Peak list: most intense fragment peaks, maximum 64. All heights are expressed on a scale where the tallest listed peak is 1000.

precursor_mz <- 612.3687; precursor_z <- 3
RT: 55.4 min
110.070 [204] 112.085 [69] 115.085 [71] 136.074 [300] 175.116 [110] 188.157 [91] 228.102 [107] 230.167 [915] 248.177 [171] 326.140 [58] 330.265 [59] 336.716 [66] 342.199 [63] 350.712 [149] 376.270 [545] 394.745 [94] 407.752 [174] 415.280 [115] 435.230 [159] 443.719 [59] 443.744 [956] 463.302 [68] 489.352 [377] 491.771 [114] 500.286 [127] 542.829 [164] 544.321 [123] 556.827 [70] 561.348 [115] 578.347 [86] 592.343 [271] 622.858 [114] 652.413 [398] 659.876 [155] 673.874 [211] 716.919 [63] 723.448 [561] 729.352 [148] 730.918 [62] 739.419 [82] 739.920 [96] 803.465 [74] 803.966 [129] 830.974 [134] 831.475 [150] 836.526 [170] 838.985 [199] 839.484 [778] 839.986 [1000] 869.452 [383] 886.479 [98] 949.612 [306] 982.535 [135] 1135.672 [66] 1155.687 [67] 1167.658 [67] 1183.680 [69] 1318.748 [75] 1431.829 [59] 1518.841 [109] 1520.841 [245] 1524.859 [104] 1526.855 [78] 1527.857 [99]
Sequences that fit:
#1 (+229.16)-KGERADLIAYLK(+229.16) (confidence 0.90)
#2 K(+229.16)GERADLIAYLK(+229.16) (confidence 0.10)
Modified residues: a TMT 6/10/11-plex tag on the N-terminus and a TMT 6/10/11-plex tag on K12
Monoisotopic mass: 1834.1082 Da
Mass error: -13.0 ppm
Cleavages seen: 10 of 11
Neutral mass: 1834.084 Da
Peak annotations for the leading candidate: 112.09 -> immonium R-NH3, 136.07 -> immonium Y, 230.17 -> whole tag, 330.27 -> a1, 342.20 -> b4-NH3^2, 350.71 -> b4^2, 376.27 -> y1, 415.28 -> b2, 435.23 -> b6-NH3^2, 443.74 -> b6^2, 489.35 -> y2, 491.77 -> b7-NH3^2, 500.29 -> b7^2, 544.32 -> b3, 556.83 -> b8^2, 592.34 -> b9^2, 652.41 -> y3, 673.87 -> b10^2, 723.45 -> y4, 739.42 -> y11^2, 739.92 -> y11^2 iso1, 836.53 -> y5, 869.45 -> b6-NH3, 886.48 -> b6, 949.61 -> y6, 982.54 -> b7-NH3, 1135.67 -> y8, 1155.69 -> a9, 1183.68 -> b9

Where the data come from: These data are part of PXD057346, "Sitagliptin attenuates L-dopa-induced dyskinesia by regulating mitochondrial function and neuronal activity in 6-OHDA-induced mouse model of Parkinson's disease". The sample under study is from Mus musculus. The sample: run type: fraction series; material: striatum; mixed conditions: vehicle + L-dopa and sitagliptin + L-dopa; fraction: fraction 09. Digestion of the proteins employed trypsin. Fragmentation was carried out by HCD, with Orbitrap Exploris 240 as the instrument.